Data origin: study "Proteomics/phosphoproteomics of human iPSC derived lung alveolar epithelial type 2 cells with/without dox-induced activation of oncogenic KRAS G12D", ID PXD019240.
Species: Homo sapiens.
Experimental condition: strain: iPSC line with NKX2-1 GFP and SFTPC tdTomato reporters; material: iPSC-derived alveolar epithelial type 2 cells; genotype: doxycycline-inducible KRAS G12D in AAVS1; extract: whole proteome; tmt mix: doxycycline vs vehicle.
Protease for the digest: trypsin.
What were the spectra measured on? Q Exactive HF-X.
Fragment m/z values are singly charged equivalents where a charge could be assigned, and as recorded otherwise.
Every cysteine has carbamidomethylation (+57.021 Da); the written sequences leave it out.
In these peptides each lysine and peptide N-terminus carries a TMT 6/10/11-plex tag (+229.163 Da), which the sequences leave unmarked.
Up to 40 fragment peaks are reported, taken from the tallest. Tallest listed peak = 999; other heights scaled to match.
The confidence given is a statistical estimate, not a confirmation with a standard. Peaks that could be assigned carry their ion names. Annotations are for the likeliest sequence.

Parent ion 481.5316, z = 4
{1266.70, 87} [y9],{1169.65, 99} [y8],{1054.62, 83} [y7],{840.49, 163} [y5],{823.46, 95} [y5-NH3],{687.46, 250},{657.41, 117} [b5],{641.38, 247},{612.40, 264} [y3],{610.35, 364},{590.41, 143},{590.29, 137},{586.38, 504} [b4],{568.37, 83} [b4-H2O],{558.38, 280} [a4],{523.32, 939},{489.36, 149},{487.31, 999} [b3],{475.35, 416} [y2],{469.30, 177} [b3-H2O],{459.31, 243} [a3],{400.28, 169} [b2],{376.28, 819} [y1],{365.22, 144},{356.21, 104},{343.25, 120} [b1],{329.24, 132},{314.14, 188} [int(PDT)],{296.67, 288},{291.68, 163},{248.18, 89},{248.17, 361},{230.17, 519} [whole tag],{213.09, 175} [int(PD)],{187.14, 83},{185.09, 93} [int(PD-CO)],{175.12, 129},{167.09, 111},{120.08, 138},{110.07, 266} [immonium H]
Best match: IGSVAPDTINNHVK
Confidence: 0.99
Could also be: none
Monoisotopic mass: 1922.0991 Da | Matched intensity: 60% | Backbone bonds with an ion: 11 of 13 | From protein: Nuclear receptor-binding protein (NRBP1, Q9UHY1) | Location: 218-231 | Organism: Homo sapiens